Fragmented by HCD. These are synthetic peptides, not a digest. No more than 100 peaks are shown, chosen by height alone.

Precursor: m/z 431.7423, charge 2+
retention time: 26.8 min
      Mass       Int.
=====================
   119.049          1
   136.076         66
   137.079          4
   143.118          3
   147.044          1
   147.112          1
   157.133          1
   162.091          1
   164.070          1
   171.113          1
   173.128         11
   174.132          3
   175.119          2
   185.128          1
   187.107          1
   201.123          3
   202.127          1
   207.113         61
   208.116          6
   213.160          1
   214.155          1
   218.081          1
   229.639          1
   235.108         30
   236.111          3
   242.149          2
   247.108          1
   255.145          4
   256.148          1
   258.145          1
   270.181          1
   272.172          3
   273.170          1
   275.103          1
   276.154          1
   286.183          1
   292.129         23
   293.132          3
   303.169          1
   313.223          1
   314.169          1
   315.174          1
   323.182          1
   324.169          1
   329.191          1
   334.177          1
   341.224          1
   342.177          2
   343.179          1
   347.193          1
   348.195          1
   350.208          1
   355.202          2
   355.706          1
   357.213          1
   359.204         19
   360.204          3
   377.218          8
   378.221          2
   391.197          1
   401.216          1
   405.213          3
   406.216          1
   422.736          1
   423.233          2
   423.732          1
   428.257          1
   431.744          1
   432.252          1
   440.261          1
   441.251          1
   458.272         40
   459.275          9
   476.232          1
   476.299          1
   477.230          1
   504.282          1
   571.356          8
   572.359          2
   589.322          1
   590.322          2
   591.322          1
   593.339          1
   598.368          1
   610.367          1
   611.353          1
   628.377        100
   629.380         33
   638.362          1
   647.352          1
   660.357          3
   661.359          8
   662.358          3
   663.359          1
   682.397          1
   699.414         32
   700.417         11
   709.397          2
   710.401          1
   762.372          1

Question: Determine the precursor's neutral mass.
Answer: 861.470 Da, where the mass equals 2 times (m/z − 1.00728).

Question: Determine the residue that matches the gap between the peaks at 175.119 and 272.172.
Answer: Gap: 97.053 | Match: proline (P) | Residue mass: 97.053

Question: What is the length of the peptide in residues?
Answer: The peptide is 8 residues long.

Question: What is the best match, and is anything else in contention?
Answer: YAGLVSPR [99%]

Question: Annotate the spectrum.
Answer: 136.076: immonium Y | 137.079: immonium Y M+1 | 143.118: internal-GL-CO | 171.113: internal-GL | 175.119: y(1) | 187.107: internal-VS | 207.113: a(2) | 208.116: a(2) M+1 | 213.160: internal-LV | 229.639: y(4)++ | 235.108: b(2) | 236.111: b(2) M+1 | 242.149: internal-AGL | 255.145: y(2)-NH3 | 256.148: y(2)-NH3 M+1 | 270.181: internal-GLV | 272.172: y(2) | 286.183: y(5)++ | 292.129: b(3) | 293.132: b(3) M+1 | 342.177: y(3)-NH3 | 343.179: y(3)-NH3 M+1 | 350.208: y(7)++ | 357.213: internal-GLVS | 359.204: y(3) | 360.204: y(3) M+1 | 377.218: a(4) | 378.221: a(4) M+1 | 405.213: b(4) | 406.216: b(4) M+1 | 422.736: prec-H2O++ | 423.233: prec-NH3++ | 423.732: prec-NH3++ M+1 | 431.744: prec++ | 440.261: y(4)-H2O | 458.272: y(4) | 459.275: y(4) M+1 | 504.282: b(5) | 571.356: y(5) | 572.359: y(5) M+1 | 610.367: y(6)-H2O | 611.353: y(6)-NH3 | 628.377: y(6) | 629.380: y(6) M+1 | 699.414: y(7) | 700.417: y(7) M+1

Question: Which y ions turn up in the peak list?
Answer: y1, y2, y3, y4, y5, y6 and y7.

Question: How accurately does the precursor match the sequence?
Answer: The expected m/z is 431.7427, making the error -0.9 ppm.

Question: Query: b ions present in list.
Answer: b2, b3, b4 and b5.

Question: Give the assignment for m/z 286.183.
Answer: Ion: y(5)++. m/z: 286.183. Corresponds to the last 5 residues (LVSPR), charge 2+.